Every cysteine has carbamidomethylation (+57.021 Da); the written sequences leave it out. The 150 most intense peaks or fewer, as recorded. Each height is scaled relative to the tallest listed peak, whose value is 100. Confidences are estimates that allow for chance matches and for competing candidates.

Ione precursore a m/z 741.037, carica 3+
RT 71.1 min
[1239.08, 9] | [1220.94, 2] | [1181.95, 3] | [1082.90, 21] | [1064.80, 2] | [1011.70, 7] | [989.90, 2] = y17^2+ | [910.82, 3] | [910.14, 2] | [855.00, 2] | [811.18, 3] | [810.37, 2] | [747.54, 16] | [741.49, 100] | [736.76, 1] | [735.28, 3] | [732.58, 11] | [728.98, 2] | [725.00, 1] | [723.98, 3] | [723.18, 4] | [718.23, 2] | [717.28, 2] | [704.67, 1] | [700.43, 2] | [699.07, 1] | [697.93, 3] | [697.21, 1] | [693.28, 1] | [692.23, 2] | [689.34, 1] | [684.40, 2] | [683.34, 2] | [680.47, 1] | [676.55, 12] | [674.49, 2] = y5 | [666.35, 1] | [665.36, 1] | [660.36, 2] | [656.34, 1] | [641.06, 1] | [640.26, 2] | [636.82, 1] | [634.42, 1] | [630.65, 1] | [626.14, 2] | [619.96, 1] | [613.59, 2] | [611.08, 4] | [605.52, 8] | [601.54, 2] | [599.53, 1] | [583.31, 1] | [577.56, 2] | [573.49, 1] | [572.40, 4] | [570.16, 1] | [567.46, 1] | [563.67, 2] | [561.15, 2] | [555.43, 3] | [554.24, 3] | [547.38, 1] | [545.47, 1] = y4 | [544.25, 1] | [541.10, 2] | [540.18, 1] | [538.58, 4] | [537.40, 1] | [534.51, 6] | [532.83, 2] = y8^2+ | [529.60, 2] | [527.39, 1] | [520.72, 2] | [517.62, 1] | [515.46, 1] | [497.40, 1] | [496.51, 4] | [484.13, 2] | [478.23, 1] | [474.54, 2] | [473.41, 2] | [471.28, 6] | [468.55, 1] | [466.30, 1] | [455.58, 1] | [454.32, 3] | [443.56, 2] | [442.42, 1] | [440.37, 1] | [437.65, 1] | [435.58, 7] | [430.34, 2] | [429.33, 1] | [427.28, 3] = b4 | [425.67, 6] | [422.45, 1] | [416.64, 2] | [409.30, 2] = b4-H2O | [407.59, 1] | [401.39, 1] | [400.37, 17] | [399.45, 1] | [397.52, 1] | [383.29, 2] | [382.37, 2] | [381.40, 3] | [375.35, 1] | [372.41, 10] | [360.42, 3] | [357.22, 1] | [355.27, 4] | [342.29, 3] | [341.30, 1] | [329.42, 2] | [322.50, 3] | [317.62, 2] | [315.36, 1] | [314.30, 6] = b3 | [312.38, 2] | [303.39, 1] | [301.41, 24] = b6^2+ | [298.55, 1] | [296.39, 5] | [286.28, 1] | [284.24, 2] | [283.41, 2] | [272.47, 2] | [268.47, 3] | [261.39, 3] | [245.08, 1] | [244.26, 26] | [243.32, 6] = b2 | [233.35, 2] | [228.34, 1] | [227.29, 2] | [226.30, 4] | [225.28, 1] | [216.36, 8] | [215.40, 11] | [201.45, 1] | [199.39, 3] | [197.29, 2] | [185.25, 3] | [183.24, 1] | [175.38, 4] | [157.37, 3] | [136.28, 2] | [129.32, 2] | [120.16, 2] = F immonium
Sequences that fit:
  ELALSSPEDLTQDFEELKR isolated at M+1, probability 60%

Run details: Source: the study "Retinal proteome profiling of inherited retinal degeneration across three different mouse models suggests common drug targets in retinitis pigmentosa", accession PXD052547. Sample from Mus musculus. Proteolysis was carried out with trypsin. Instrument and fragmentation method: Orbitrap Fusion Lumos, HCD. Low-resolution MS/MS; allow 0.5 m/z on fragment masses.